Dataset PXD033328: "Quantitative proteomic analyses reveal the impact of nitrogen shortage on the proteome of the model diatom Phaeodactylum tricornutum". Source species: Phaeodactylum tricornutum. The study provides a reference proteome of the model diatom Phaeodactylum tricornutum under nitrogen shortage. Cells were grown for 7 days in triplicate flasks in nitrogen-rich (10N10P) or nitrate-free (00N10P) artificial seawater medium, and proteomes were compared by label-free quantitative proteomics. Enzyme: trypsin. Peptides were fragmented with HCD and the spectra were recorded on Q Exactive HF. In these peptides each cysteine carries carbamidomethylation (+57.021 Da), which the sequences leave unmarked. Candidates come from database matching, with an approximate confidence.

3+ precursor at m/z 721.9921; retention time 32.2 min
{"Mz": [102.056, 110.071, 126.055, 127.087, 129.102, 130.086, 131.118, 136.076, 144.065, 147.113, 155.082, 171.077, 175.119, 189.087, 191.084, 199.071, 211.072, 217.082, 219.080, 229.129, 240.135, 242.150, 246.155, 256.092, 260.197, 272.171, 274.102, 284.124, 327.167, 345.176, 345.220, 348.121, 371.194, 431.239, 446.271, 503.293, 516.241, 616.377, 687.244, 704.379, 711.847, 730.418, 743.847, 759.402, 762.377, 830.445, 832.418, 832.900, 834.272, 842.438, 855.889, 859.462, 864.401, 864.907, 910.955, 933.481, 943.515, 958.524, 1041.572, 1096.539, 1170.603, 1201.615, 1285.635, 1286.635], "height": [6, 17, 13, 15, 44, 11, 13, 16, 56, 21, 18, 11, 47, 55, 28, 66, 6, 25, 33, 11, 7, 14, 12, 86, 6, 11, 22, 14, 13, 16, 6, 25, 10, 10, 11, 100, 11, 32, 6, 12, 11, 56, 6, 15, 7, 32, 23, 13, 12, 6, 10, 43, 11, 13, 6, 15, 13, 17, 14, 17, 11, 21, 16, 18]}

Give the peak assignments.
immonium E at 102.056 | immonium H at 110.071 | y1 at 175.119 | a2 at 189.087 | b2-H2O at 199.071 | b2 at 217.082 | y2-NH3 at 229.129 | y2 at 246.155 | b3-H2O at 256.092 | b3 at 274.102 | y3 at 345.220 | y4 at 446.271 | y5 at 503.293 | y6 at 616.377 | y13-CH4SO 2+ at 711.847 | y7 at 730.418 | y13 2+ at 743.847 | y8-NH3 at 842.438 | y8 at 859.462 | y9 at 958.524 | y10-CH4SO at 1041.572 | y11-CH4SO at 1170.603 | y12-CH4SO at 1285.635 | y12-CH4SO isotope at 1286.635

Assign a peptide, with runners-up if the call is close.
DTGVGM(+15.99)THDEM(+15.99)VENLGTVAR
Confidence: very strong
Lower-ranked matches: n/a